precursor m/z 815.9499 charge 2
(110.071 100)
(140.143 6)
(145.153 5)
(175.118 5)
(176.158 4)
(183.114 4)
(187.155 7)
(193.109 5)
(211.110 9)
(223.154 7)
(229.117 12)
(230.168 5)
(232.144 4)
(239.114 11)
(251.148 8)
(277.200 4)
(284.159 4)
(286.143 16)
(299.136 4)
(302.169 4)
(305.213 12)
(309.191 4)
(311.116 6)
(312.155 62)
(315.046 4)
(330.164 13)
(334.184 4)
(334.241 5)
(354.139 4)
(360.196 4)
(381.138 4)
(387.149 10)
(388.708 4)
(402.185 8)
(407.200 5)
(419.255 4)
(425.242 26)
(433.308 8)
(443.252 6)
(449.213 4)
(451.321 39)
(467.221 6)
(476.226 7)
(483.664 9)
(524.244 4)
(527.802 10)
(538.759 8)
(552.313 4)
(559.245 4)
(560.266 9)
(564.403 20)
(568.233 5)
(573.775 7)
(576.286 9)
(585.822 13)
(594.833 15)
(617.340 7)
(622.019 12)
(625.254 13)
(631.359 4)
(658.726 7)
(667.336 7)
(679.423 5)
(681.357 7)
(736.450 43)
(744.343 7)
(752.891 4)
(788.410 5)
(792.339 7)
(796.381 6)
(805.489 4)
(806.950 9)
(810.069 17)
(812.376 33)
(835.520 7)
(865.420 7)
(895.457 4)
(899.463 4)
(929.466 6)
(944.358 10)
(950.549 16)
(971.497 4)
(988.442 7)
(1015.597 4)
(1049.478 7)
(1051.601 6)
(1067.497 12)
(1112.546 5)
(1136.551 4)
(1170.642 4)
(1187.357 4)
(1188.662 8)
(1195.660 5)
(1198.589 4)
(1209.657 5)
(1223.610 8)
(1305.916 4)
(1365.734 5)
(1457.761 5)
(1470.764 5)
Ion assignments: y1 +K[TMTpro] (451.321), y2 +I (564.403), y3 +D (679.423), y4 +G (736.450), y5 +V (835.520), y6 +D (950.549), y7 +T (1051.601), y8 +H (1188.662), y8++ (594.833), b2 +[Acetyl]-SV (229.117), b3 +T (330.164), b4 +L (443.252), b6 +HT (681.357), b7 +D (796.381), b8 +V (895.457), b10 +GD (1067.497), y1-H2O (433.308), y8-H2O (1170.642), y8-H2O++ (585.822), b2-H2O (211.110), b3-H2O (312.155), b4-H2O (425.242), b10-H2O (1049.478), a3 (302.169), precursor-H2O++ (806.950), int(LH-CO) (223.154), int(HT) (239.114), int(LH) (251.148), int(HTD) (354.139), int(DVGD) (387.149), immonium H (110.071), intact tag (305.213)
Potential peptides: {"[Acetyl]-SVTLHTDVGDIK[TMTpro]": 0.99}
Modifications: acetylation on the N-terminus and a TMTpro tag on K12 | Chemical formula: C65[13C]7H120N16[15N]2O24 | Calculated monoisotopic mass: 1629.8898 Da | Matched intensity: 54% | Backbone bonds with an ion: 10 of 11 | Protein: Peptidyl-prolyl cis-trans isomerase-like 3 (PPIL3, Q9H2H8) | Order taken from the database: S1-V2

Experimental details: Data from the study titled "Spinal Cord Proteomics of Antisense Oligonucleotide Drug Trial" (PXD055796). The sample under study is from Homo sapiens. The sample: run type: fraction series; material: spinal cord tissue; extract: high-pH reversed-phase peptide fraction; fraction: 55. Protein digestion was performed with trypsin. These are HCD spectra acquired on Orbitrap Astral.